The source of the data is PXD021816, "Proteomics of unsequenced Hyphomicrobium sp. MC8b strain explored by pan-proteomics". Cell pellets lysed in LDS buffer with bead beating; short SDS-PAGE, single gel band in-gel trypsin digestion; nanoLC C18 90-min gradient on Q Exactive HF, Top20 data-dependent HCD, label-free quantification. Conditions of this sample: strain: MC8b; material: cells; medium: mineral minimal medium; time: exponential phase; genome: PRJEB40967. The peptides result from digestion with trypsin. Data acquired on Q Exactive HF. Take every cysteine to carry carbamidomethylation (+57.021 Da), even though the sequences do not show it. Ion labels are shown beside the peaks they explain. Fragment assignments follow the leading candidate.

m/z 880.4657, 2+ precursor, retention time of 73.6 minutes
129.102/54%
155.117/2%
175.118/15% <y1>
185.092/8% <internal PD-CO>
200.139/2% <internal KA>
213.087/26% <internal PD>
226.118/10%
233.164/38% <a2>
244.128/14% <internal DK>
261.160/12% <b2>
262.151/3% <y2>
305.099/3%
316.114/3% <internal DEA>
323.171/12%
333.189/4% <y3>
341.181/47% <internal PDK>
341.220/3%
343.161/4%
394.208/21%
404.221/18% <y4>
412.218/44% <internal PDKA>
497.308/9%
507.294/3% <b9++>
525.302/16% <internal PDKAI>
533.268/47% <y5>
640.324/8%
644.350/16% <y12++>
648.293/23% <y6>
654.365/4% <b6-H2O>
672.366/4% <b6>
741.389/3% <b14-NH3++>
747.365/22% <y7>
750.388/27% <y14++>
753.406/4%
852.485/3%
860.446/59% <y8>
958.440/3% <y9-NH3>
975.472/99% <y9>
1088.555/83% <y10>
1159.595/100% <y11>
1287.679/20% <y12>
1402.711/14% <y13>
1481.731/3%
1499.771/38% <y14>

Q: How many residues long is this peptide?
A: The peptide has 16 residues.

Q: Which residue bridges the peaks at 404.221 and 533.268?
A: Spacing 129.047 -> glutamate (E), residue mass 129.043.

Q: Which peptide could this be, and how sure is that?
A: FLPDKAIDLVDEAASR 0.99